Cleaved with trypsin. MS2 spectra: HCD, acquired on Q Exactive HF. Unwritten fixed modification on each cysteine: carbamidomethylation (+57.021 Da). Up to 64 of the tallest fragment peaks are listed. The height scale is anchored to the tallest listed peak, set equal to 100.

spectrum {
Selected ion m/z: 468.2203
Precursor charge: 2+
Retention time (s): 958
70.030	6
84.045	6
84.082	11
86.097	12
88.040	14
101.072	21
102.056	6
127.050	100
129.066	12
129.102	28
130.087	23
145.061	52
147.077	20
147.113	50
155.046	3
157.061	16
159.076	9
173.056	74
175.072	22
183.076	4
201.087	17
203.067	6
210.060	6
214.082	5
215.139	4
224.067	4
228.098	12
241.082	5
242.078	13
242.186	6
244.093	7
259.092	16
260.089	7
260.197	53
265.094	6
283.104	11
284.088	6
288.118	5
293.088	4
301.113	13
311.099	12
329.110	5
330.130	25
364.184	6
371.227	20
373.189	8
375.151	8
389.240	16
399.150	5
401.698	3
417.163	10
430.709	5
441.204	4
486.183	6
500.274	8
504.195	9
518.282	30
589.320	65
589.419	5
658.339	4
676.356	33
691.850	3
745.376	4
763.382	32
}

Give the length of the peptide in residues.
9 residues in total.

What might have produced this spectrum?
{"GDSSAEELK": 0.99}

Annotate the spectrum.
b2 173.06
y5 589.32
y2 260.20
a2 145.06
y1 147.11
y6 676.36
y7 763.38
y4 518.28
y1-H2O 129.10
int AEE 330.13
y1-NH3 130.09
int SS 175.07
int SS-CO 147.08
y3-H2O 371.23
int AE 201.09
y3 389.24
int SS-H2O 157.06
int EE 259.09
immonium D 88.04
b3-H2O 242.08
immonium L/I 86.10
immonium K-NH3 84.08
int SAEE 417.16
int SA 159.08
y7-H2O^2+ 373.19
int SSAE 375.15
y4-H2O 500.27
b3 260.09
immonium E 102.06
int DS 203.07
y2-H2O 242.19
immonium E-H2O 84.05
b4-H2O 329.11
y8-H2O^2+ 430.71
int SAE 288.12
int EE-H2O 241.08
y6-H2O 658.34
int AE-H2O 183.08
y7-H2O 745.38
b2-H2O 155.05

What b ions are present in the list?
b2 and b3.

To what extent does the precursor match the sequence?
Calc. m/z 468.2195, error +1.8 ppm.